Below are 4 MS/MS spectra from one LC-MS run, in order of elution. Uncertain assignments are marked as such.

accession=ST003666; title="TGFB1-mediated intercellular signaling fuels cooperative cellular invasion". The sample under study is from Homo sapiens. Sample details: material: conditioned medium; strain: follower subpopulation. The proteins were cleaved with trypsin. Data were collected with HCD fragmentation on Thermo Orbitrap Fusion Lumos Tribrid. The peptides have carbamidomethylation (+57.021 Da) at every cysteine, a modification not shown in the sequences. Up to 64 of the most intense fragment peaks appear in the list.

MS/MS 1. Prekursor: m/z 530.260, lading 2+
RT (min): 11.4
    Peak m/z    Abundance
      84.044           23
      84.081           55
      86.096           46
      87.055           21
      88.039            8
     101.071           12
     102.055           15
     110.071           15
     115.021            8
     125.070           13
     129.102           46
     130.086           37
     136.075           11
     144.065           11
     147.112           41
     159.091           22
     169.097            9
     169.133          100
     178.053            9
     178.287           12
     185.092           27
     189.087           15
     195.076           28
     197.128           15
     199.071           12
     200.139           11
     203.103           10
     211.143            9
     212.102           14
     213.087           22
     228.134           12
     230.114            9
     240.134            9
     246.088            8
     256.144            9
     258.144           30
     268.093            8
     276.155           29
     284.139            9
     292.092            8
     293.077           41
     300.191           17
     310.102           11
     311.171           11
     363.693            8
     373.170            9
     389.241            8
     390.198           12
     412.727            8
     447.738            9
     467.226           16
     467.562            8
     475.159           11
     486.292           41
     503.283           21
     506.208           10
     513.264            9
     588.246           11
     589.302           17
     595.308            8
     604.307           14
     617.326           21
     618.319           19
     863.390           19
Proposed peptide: not identified

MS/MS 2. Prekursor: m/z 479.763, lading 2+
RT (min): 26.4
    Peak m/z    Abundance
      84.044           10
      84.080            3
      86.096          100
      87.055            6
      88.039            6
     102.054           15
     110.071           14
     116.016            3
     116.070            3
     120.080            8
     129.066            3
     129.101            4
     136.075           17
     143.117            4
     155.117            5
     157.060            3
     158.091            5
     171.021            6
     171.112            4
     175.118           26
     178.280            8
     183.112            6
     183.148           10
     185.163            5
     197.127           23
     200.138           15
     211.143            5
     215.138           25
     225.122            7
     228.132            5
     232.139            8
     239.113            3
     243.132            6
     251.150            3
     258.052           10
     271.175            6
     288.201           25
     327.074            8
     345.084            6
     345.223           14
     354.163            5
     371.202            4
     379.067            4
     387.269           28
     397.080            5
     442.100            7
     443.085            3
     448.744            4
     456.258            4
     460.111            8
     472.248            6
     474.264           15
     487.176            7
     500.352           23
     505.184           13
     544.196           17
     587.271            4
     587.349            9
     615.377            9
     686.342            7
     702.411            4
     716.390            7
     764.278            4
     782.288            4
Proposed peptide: ELEELGIR (confidence 0.65) / ELELEGIR (confidence 0.05)
Assigned peaks (top candidate):
| m/z | ion |
|---|---|
| 86.096 | L/I immonium |
| 175.118 | y1+ |
| 288.201 | y2+ |
| 215.138 | a2+ |
| 102.054 | a1+ |
| 345.223 | y3+ |
| 84.044 | E-H2O immonium |
| 587.349 | y5+ |
| 716.390 | y6+ |
| 225.122 | b2-H2O+ |
| 243.132 | b2+ |
| 271.175 | y2-NH3+ |
| 354.163 | b3-H2O+ |
| 158.091 | y1-NH3+ |

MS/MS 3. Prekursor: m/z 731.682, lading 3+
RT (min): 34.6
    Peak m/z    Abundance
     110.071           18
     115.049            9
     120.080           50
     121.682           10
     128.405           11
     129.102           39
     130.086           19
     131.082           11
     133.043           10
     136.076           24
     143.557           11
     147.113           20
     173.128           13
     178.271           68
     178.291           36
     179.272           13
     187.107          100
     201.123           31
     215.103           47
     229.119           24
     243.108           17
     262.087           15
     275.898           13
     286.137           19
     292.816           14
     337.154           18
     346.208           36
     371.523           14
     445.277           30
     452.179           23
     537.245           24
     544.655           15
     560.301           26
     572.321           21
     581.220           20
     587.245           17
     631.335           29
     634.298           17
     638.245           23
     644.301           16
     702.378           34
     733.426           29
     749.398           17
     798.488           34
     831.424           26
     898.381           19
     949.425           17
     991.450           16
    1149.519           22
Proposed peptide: DVISNTSDVIGTCEAADVAQK (confidence 0.99)
Molecular formula: C89H149N25O37S | Explained intensity: 40% | Organism: Homo sapiens | Residues the ladder does not order: D1-V2, I3-I10, G11-T12, A19-Q20
Assigned peaks:
| m/z | ion |
|---|---|
| 187.107 | a2+ |
| 215.103 | b2+ |
| 129.102 | y1-H2O+ |
| 346.208 | y3+ |
| 702.378 | y7+ |
| 445.277 | y4+ |
| 631.335 | y6+ |
| 831.424 | y8+ |
| 560.301 | y5+ |
| 1149.519 | y11+ |
| 147.113 | y1+ |
| 130.086 | y1-NH3+ |
| 286.137 | internal ADV |
| 991.450 | y9+ |
| 133.043 | C(cam) immonium |

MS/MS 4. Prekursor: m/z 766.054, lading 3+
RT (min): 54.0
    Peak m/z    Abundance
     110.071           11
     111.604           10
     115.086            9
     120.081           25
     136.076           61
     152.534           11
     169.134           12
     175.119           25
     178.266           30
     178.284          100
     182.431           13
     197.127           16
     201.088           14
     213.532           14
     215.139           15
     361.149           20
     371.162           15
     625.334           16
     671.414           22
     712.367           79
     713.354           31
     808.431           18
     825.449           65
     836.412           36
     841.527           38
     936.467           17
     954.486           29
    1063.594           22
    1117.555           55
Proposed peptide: no reliable match